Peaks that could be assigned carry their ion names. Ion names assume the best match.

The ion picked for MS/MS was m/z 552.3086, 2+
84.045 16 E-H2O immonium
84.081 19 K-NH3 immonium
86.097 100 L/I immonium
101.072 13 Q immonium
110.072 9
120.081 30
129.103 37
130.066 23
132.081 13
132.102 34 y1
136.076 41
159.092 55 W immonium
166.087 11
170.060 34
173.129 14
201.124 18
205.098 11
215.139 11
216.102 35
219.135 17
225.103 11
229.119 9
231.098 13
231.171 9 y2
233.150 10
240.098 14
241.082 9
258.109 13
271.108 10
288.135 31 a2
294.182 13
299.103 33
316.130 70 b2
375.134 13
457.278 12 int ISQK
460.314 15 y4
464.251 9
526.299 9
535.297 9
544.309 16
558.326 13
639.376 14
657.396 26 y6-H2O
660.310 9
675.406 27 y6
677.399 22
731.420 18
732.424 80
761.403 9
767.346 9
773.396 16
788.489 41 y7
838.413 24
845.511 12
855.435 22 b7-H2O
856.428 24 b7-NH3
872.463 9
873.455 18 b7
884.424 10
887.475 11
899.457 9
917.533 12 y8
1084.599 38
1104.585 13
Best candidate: WEISQKTVL (very high, 99%)
PTMs: none | Calculated monoisotopic mass: 1102.6023 Da | Matched intensity: 40% | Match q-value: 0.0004 | Organism: Homo sapiens

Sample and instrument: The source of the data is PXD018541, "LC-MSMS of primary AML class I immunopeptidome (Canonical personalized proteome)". Sample organism: Homo sapiens. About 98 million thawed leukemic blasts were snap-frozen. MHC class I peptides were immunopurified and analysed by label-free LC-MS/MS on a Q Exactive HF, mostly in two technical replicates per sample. There was no protease digestion in this experiment. Instrument: Q Exactive HF.